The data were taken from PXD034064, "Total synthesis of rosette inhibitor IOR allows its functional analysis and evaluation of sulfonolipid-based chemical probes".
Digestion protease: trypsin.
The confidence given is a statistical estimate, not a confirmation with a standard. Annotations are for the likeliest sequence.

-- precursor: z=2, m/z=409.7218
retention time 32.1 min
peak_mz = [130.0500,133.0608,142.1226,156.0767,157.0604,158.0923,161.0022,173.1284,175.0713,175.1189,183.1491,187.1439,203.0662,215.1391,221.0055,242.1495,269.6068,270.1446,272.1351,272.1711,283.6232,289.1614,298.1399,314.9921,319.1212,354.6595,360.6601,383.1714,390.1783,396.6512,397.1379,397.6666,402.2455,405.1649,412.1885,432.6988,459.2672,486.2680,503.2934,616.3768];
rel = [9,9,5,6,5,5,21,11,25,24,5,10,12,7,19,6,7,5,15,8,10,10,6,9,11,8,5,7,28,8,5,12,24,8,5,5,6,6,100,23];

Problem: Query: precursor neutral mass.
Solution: 817.429 Da, obtained as 2 × (m/z − 1.00728).

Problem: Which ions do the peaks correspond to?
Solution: 175.1189 y1; 289.1614 y2; 402.2455 y3; 503.2934 y4; 616.3768 y5; 203.0662 b2; 158.0923 y1-NH3; 272.1351 y2-NH3; 486.2680 y4-NH3; 298.1399 b3-H2O; 175.0713 a2; 187.1439 IT-CO internal; 215.1391 IT internal

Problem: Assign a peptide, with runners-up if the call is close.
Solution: DSITLNR, probability 95%

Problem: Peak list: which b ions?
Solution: b2.